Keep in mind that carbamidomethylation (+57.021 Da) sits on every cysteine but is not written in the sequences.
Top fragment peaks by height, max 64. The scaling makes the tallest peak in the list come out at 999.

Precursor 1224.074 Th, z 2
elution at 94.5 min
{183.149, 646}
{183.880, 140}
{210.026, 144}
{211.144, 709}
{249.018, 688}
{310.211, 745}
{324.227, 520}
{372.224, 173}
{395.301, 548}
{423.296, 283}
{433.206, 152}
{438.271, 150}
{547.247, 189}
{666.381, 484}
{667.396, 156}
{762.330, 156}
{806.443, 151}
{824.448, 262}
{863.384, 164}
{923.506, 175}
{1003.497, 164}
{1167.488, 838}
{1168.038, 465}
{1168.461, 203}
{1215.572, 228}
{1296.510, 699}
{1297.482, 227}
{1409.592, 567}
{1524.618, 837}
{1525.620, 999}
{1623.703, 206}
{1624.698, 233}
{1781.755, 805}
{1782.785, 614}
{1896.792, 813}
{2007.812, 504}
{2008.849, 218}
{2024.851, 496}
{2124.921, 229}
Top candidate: IPLVQN(+0.98)GTVDIECGSTTNNEER
Confidence: secure
Mods: deamidation on N6 | Molecular formula: C99H163N29O41S | Cleavages seen: 13 of 21 | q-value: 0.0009 | Protein: L-glutamate/L-aspartate-binding protein (PA1342, Q9I402) | Residues: 97-118 | Precursor neutral mass: 2446.133 Da | Stretches of unproven order: I1-P2, G7-T8, E12-S15, T17-N18, E20-R22
Peak annotations:
| m/z | ion |
|---|---|
| 183.149 | a2+ |
| 211.144 | b2+ |
| 310.211 | PLV internal |
| 324.227 | b3+ |
| 395.301 | a4+ |
| 423.296 | b4+ |
| 433.206 | y3+ |
| 438.271 | PLVQ internal |
| 547.247 | y4+ |
| 666.381 | b6+ |
| 762.330 | y6+ |
| 806.443 | b8-H2O+ |
| 824.448 | b8+ |
| 863.384 | y7+ |
| 1296.510 | y11+ |
| 1409.592 | y12+ |
| 1524.618 | y13+ |
| 1525.620 | y13+ 13C |
| 1623.703 | y14+ |
| 1624.698 | y14+ 13C |
| 1781.755 | y16+ |
| 1896.792 | y17+ |
| 2007.812 | y18-NH3+ |
| 2024.851 | y18+ |

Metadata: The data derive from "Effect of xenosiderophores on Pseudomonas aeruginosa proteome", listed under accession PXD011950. The sample analysed here came from Pseudomonas aeruginosa PAO1. Sample details: strain: PAO1; material: cell lysate; medium: iron-starvation medium. Protease: trypsin. Measured on Q Exactive.